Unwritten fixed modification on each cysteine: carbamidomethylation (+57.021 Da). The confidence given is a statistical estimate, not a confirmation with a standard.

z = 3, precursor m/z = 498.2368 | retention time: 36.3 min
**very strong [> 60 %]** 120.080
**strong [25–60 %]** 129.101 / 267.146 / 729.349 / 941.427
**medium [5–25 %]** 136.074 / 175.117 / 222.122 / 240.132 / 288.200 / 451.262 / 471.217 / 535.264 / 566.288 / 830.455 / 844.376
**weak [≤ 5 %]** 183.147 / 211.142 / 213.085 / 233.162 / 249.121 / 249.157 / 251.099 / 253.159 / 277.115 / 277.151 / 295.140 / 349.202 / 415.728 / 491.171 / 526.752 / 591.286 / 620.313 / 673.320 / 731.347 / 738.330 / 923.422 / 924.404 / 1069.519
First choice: FFEKPDYDYLR (confidence 0.99)
Monoisotopic mass: 1491.7034 Da
Bond coverage: 10 of 10
Measured neutral mass: 1491.689 Da
Stretches of unproven order: none
Annotated peaks: {"120.080": "Imm-F", "136.074": "Imm-Y", "175.117": "y(1)", "213.085": "int. PD", "249.121": "int. FE-CO", "249.157": "int. YL-CO", "267.146": "a(2)", "277.115": "int. FE", "277.151": "int. YL", "288.200": "y(2)", "295.140": "b(2)", "451.262": "y(3)", "471.217": "y(7)++", "491.171": "int. PDYD", "526.752": "y(8)-NH3++", "535.264": "y(8)++", "566.288": "y(4)", "673.320": "y(10)++", "729.349": "y(5)", "844.376": "y(6)", "923.422": "y(7)-H2O", "924.404": "y(7)-NH3", "941.427": "y(7)", "1069.519": "y(8)"}

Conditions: The sample analysed here came from Homo sapiens. Which fragmentation method? HCD.